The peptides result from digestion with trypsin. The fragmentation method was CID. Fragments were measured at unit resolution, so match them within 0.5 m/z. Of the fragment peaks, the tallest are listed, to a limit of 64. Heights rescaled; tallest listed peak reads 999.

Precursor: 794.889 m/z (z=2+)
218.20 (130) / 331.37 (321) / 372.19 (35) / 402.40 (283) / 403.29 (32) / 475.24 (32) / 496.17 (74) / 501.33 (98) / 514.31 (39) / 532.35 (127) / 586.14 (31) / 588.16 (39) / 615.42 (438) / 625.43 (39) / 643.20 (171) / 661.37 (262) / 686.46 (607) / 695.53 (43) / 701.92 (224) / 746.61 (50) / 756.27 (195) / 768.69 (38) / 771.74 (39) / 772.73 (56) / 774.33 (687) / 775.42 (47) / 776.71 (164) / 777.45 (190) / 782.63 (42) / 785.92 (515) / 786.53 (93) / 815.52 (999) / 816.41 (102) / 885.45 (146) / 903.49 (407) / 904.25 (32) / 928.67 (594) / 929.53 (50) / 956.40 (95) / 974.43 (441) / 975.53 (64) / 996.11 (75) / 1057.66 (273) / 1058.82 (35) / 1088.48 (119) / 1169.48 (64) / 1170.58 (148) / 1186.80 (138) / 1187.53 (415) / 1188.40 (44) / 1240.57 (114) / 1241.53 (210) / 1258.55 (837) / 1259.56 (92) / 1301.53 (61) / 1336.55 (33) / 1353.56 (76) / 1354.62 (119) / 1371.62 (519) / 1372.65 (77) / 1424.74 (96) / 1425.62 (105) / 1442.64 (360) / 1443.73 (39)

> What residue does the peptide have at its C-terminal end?
Lysine, K.

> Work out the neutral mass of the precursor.
Result 1587.763 Da; calc: (m/z − 1.00728) × 2.

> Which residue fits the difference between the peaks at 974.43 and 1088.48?
Observed difference: 114.05. Matching residue: asparagine (N). Residue mass: 114.04.

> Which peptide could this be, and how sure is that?
GETDEEIEANVALAK, 0.99

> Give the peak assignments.
218.20 -> y2 | 331.37 -> y3 | 402.40 -> y4 | 501.33 -> y5 | 514.31 -> b5-H2O | 532.35 -> b5 | 615.42 -> y6 | 643.20 -> b6-H2O | 661.37 -> b6 | 686.46 -> y7 | 701.92 -> y13²⁺ | 756.27 -> b7-H2O | 774.33 -> b7 | 775.42 -> b7+i | 785.92 -> precursor-H2O²⁺ | 815.52 -> y8 | 816.41 -> y8+i | 885.45 -> b8-H2O | 903.49 -> b8 | 928.67 -> y9 | 929.53 -> y9+i | 956.40 -> b9-H2O | 974.43 -> b9 | 975.53 -> b9+i | 1057.66 -> y10 | 1058.82 -> y10+i | 1088.48 -> b10 | 1169.48 -> b11-H2O | 1170.58 -> b11-NH3 | 1186.80 -> y11 | 1187.53 -> b11 | 1188.40 -> b11+i | 1240.57 -> b12-H2O | 1241.53 -> b12-NH3 | 1258.55 -> b12 | 1259.56 -> b12+i | 1353.56 -> b13-H2O | 1354.62 -> b13-NH3 | 1371.62 -> b13 | 1372.65 -> b13+i | 1424.74 -> b14-H2O | 1425.62 -> b14-NH3 | 1442.64 -> b14 | 1443.73 -> b14+i

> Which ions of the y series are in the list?
y2, y3, y4, y5, y6, y7, y8, y9, y10, y11 and y13.

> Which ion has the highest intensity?
The peak at m/z 815.52 is assigned to y8, which represents the last 8 residues (EANVALAK), charge 1+.